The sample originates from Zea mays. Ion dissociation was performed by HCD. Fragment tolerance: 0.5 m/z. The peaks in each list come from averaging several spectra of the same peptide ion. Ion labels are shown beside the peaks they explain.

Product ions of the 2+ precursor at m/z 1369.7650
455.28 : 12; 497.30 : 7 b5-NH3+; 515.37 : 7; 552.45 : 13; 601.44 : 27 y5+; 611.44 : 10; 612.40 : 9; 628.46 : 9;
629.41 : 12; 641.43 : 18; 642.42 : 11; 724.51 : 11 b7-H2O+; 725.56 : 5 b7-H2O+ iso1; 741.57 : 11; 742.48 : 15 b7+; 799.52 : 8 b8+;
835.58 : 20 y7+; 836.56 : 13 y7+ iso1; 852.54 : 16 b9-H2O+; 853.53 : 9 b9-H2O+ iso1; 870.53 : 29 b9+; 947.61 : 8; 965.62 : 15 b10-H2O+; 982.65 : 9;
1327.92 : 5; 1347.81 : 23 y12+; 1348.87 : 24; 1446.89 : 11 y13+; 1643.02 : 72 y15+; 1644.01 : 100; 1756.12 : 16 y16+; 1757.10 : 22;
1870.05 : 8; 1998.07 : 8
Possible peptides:
1) LLETGEVGALLPVVGTLLQFSPDELK | fairly confident
Backbone bonds with an ion: 9 of 25 | Residues whose order the peaks leave open: L1-V7, P12-V13, G15-Q19, F20-S21, P22-K26